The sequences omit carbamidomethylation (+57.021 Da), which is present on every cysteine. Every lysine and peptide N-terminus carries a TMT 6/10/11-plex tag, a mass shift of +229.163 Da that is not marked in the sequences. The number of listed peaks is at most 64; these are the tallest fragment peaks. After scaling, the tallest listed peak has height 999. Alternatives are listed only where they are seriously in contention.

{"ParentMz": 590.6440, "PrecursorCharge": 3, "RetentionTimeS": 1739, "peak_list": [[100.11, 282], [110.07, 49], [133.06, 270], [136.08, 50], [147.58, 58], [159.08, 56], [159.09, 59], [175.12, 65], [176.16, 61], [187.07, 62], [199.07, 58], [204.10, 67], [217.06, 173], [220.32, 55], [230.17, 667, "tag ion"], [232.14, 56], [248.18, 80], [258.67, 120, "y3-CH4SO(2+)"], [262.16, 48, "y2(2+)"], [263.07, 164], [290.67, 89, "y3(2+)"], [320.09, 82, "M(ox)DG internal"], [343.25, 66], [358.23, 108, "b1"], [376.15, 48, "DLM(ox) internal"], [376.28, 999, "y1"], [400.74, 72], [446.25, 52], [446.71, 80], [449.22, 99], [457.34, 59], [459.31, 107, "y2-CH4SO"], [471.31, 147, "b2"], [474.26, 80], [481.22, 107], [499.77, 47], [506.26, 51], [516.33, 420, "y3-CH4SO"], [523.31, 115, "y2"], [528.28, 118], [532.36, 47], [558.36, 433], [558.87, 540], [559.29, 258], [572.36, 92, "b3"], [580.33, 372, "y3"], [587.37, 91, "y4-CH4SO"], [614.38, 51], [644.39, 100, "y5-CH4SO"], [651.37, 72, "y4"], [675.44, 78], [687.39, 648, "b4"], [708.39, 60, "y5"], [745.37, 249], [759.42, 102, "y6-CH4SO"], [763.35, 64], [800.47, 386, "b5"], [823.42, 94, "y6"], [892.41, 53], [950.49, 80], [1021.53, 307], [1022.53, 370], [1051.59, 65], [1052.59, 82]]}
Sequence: QITDLM(ox)DGAGM(ox)K - secure
Formula: C68[13C]8H130N16[15N]2O25S2; Precursor error: -0.2 ppm; Share of listed intensity explained: 49%; Bonds covered: 11 of 11; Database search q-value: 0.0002; Source protein: Iron-containing alcohol dehydrogenase (DQK91_21595, A0A6P1Z9T4); Protein positions: 54-65; Taxon: Oceanidesulfovibrio marinus; Observed mass: 1768.910 Da; Order not shown by the fragments: none

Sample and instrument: Material from Oceanidesulfovibrio marinus was analysed. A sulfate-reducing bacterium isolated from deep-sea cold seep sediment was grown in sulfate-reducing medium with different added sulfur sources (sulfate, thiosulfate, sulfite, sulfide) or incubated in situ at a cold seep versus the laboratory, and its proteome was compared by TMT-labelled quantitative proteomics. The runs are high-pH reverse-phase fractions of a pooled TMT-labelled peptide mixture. Recorded for this sample: run type: fraction series; strain: CS1; material: cells. The digesting enzyme was trypsin. Mass spectrometer Q Exactive Plus, fragmentation HCD.